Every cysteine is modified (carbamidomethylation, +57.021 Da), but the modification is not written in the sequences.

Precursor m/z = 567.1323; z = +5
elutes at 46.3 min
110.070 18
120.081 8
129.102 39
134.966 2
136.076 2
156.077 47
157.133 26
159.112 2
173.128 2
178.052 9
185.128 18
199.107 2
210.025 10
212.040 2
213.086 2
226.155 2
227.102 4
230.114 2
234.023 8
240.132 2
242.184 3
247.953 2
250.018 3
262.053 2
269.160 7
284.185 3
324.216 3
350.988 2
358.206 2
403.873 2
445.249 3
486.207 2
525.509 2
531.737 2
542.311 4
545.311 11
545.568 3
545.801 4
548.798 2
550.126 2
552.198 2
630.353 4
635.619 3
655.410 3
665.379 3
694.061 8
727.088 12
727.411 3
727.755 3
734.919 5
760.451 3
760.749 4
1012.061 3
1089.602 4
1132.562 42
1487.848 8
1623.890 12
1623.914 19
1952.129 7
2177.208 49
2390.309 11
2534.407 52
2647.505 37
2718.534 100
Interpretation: IAIKQTPELTLHEIVCPKKLHILH (90%)
Chemical formula: C130H219N35O33S
Monoisotopic mass: 2830.6255 Da
Mass error: -0.1 ppm
Bond coverage: 8 of 23
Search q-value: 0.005
Source protein: ADAM DEC1 (ADAMDEC1, O15204)
Organism: Homo sapiens
Residues the ladder does not order: K4-T6, E8-L11, H12-I22
Peak annotations:
110.070 18 H immonium
120.081 8 n/a
129.102 39 n/a
134.966 2 n/a
136.076 2 n/a
156.077 47 y1
157.133 26 a2
159.112 2 n/a
173.128 2 n/a
178.052 9 n/a
185.128 18 b2
199.107 2 TP internal
210.025 10 n/a
212.040 2 n/a
213.086 2 n/a
226.155 2 PK internal
227.102 4 PE internal
230.114 2 QT internal
234.023 8 n/a
240.132 2 n/a
242.184 3 IK internal
247.953 2 n/a
250.018 3 n/a
262.053 2 n/a
269.160 7 y2
284.185 3 n/a
324.216 3 n/a
350.988 2 n/a
358.206 2 KQT internal
403.873 2 n/a
445.249 3 n/a
486.207 2 n/a
525.509 2 n/a
531.737 2 n/a
542.311 4 n/a
545.311 11 n/a
545.568 3 n/a
545.801 4 n/a
548.798 2 n/a
550.126 2 n/a
552.198 2 n/a
630.353 4 n/a
635.619 3 n/a
655.410 3 b6
665.379 3 n/a
694.061 8 y17 3+
727.088 12 n/a
727.411 3 n/a
727.755 3 n/a
734.919 5 y12-H2O 2+
760.451 3 n/a
760.749 4 n/a
1012.061 3 n/a
1089.602 4 n/a
1132.562 42 n/a
1487.848 8 n/a
1623.890 12 n/a
1623.914 19 y13
1952.129 7 n/a
2177.208 49 y18
2390.309 11 n/a
2534.407 52 y21
2647.505 37 y22
2718.534 100 y23

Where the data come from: Sample source (organism): Homo sapiens. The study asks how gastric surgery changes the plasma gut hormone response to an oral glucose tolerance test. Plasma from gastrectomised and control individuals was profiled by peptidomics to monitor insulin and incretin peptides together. Conditions of this sample: material: blood plasma; extract: acetonitrile precipitation and HLB solid-phase extraction (peptides). Prep note: protease digestion skipped. For these measurements the instrument was Q Exactive.